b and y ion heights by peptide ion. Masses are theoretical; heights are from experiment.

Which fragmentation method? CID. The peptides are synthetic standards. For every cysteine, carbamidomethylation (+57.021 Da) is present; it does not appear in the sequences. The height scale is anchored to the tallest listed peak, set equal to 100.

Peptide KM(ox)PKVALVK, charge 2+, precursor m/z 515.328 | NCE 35
	{147.11, 1} [y1]
	{246.18, 4} [y2]
	{276.14, 12} [b2]
	{359.27, 2} [y3]
	{377.76, 3} [y7(2+)]
	{392.74, 2} [b7(2+)]
	{430.30, 4} [y4]
	{442.28, 8} [b8(2+)]
	{451.28, 100} [y8(2+)]
	{501.29, 3} [b4]
	{529.37, 3} [y5]
	{600.35, 2} [b5]
	{657.47, 3} [y6]
	{671.39, 2} [b6]
	{754.52, 75} [y7]
	{784.47, 5} [b7]
	{883.54, 15} [b8]
	{901.55, 10} [y8]

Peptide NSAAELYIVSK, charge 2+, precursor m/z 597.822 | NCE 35
	{202.08, 23} [b2]
	{234.14, 17} [y2]
	{273.12, 32} [b3]
	{333.21, 18} [y3]
	{344.16, 19} [b4]
	{361.73, 1} [y6(2+)]
	{426.25, 7} [y7(2+)]
	{446.30, 29} [y4]
	{461.77, 3} [y8(2+)]
	{473.20, 17} [b5]
	{497.28, 7} [y9(2+)]
	{540.80, 66} [y10(2+)]
	{586.28, 25} [b6]
	{609.36, 44} [y5]
	{722.44, 38} [y6]
	{749.35, 17} [b7]
	{851.49, 62} [y7]
	{862.43, 22} [b8]
	{922.52, 100} [y8]
	{961.50, 21} [b9]
	{993.56, 62} [y9]
	{1048.53, 15} [b10]
	{1080.59, 3} [y10]

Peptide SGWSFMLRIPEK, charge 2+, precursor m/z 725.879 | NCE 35
	{276.16, 2} [y2]
	{331.14, 5} [b3]
	{373.21, 44} [y3]
	{418.17, 4} [b4]
	{443.76, 2} [y7(2+)]
	{483.24, 2} [b8(2+)]
	{486.29, 14} [y4]
	{517.30, 4} [y8(2+)]
	{560.81, 18} [y9(2+)]
	{565.24, 3} [b5]
	{588.31, 2} [b10(2+)]
	{642.39, 30} [y5]
	{652.83, 4} [b11(2+)]
	{653.85, 20} [y10(2+)]
	{682.36, 9} [y11(2+)]
	{696.28, 5} [b6]
	{755.48, 29} [y6]
	{809.37, 2} [b7]
	{886.52, 33} [y7]
	{965.47, 38} [b8]
	{1033.59, 23} [y8]
	{1078.55, 100} [b9]
	{1120.62, 30} [y9]
	{1304.65, 23} [b11]
	{1306.70, 1} [y10]

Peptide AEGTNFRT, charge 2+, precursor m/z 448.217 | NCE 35
	{201.09, 38} [b2]
	{258.11, 3} [b3]
	{276.17, 10} [y2]
	{348.18, 4} [y6(2+)]
	{359.16, 7} [b4]
	{388.69, 17} [b7(2+)]
	{412.70, 9} [y7(2+)]
	{423.24, 10} [y3]
	{473.20, 4} [b5]
	{537.28, 16} [y4]
	{620.27, 3} [b6]
	{638.33, 6} [y5]
	{695.35, 100} [y6]
	{776.37, 5} [b7]

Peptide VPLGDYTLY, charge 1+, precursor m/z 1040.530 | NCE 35
	{482.26, 9} [b5]
	{645.32, 14} [b6]
	{674.30, 1} [y5]
	{731.32, 2} [y6]
	{746.37, 30} [b7]
	{844.41, 3} [y7]
	{859.46, 100} [b8]
	{941.46, 15} [y8]

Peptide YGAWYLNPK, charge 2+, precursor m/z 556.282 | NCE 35
	{221.09, 33} [b2]
	{244.17, 19} [y2]
	{292.13, 28} [b3]
	{358.21, 42} [y3]
	{410.72, 4} [y6(2+)]
	{446.24, 11} [y7(2+)]
	{471.29, 48} [y4]
	{478.21, 36} [b4]
	{634.36, 100} [y5]
	{641.27, 21} [b5]
	{754.36, 32} [b6]
	{820.44, 86} [y6]
	{868.40, 15} [b7]
	{891.47, 42} [y7]
	{948.49, 20} [y8]
	{965.45, 2} [b8]

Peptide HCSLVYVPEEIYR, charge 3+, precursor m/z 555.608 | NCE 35
	{338.18, 2} [y2]
	{380.68, 19} [b6(2+)]
	{403.71, 100} [y6(2+)]
	{430.21, 42} [b7(2+)]
	{453.24, 6} [y7(2+)]
	{478.74, 2} [b8(2+)]
	{534.77, 3} [y8(2+)]
	{580.31, 3} [y4]
	{597.28, 11} [b5]
	{607.78, 1} [b10(2+)]
	{664.32, 3} [b11(2+)]
	{709.35, 2} [y5]
	{745.85, 2} [b12(2+)]
	{760.34, 33} [b6]
	{806.40, 72} [y6]
	{859.41, 36} [b7]
	{905.47, 2} [y7]

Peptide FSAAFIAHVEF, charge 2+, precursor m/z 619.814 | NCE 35
	{235.11, 6} [b2]
	{295.13, 4} [y2]
	{301.65, 1} [y5(2+)]
	{306.14, 4} [b3]
	{377.18, 12} [b4]
	{394.20, 6} [y3]
	{423.22, 2} [b8(2+)]
	{431.73, 1} [y7(2+)]
	{467.25, 2} [y8(2+)]
	{472.75, 8} [b9(2+)]
	{502.76, 5} [y9(2+)]
	{524.25, 18} [b5]
	{531.26, 15} [y4]
	{537.27, 100} [b10(2+)]
	{546.28, 9} [y10(2+)]
	{602.29, 45} [y5]
	{637.33, 10} [b6]
	{708.37, 7} [b7]
	{715.38, 29} [y6]
	{845.43, 15} [b8]
	{862.45, 35} [y7]
	{933.48, 12} [y8]
	{944.50, 20} [b9]
	{1004.52, 18} [y9]
	{1073.54, 56} [b10]
	{1091.55, 4} [y10]

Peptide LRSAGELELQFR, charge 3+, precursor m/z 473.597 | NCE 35
	{175.12, 20} [y1]
	{243.15, 4} [b5(2+)]
	{270.19, 4} [b2]
	{282.17, 18} [y4(2+)]
	{307.67, 6} [b6(2+)]
	{322.19, 31} [y2]
	{346.69, 8} [y5(2+)]
	{364.21, 31} [b7(2+)]
	{403.23, 20} [y6(2+)]
	{428.26, 100} [b4]
	{450.25, 49} [y3]
	{467.75, 37} [y7(2+)]
	{485.28, 39} [b5]
	{549.30, 31} [b10(2+)]
	{563.33, 59} [y4]
	{575.30, 16} [y10(2+)]
	{614.33, 27} [b6]
	{622.84, 10} [b11(2+)]
	{692.37, 27} [y5]
	{727.41, 12} [b7]
	{805.46, 2} [y6]
	{856.45, 14} [b8]

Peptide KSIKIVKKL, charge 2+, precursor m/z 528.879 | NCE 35
	{260.20, 18} [y2]
	{329.22, 2} [b3]
	{364.77, 1} [y6(2+)]
	{388.29, 6} [y3]
	{399.28, 9} [b7(2+)]
	{421.32, 2} [y7(2+)]
	{457.31, 8} [b4]
	{463.33, 100} [b8(2+)]
	{464.83, 26} [y8(2+)]
	{487.36, 7} [y4]
	{570.40, 6} [b5]
	{600.44, 6} [y5]
	{669.47, 15} [b6]
	{728.54, 6} [y6]
	{797.56, 36} [b7]
	{841.62, 6} [y7]
	{928.66, 16} [y8]

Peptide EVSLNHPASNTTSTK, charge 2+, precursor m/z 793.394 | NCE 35
	{248.16, 1} [y2]
	{335.19, 3} [y3]
	{424.72, 1} [b8(2+)]
	{436.24, 3} [y4]
	{522.26, 3} [y10(2+)]
	{525.25, 2} [b10(2+)]
	{537.29, 3} [y5]
	{543.28, 2} [b5]
	{579.28, 4} [y11(2+)]
	{635.82, 8} [y12(2+)]
	{651.33, 3} [y6]
	{679.34, 27} [y13(2+)]
	{680.34, 32} [b6]
	{720.34, 2} [b14(2+)]
	{728.87, 8} [y14(2+)]
	{738.36, 7} [y7]
	{777.39, 2} [b7]
	{809.40, 4} [y8]
	{848.43, 3} [b8]
	{906.45, 100} [y9]
	{935.46, 1} [b9]
	{1043.51, 24} [y10]
	{1049.50, 2} [b10]
	{1150.55, 2} [b11]
	{1157.55, 14} [y11]
	{1251.60, 3} [b12]
	{1338.63, 2} [b13]
	{1357.67, 3} [y13]
	{1439.68, 3} [b14]

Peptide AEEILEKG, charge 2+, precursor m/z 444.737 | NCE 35
	{201.09, 55} [b2]
	{204.13, 19} [y2]
	{330.13, 32} [b3]
	{333.18, 23} [y3]
	{344.70, 4} [y6(2+)]
	{407.22, 46} [b7(2+)]
	{409.22, 6} [y7(2+)]
	{556.30, 21} [b5]
	{559.34, 33} [y5]
	{685.34, 38} [b6]
	{688.39, 100} [y6]
	{817.43, 1} [y7]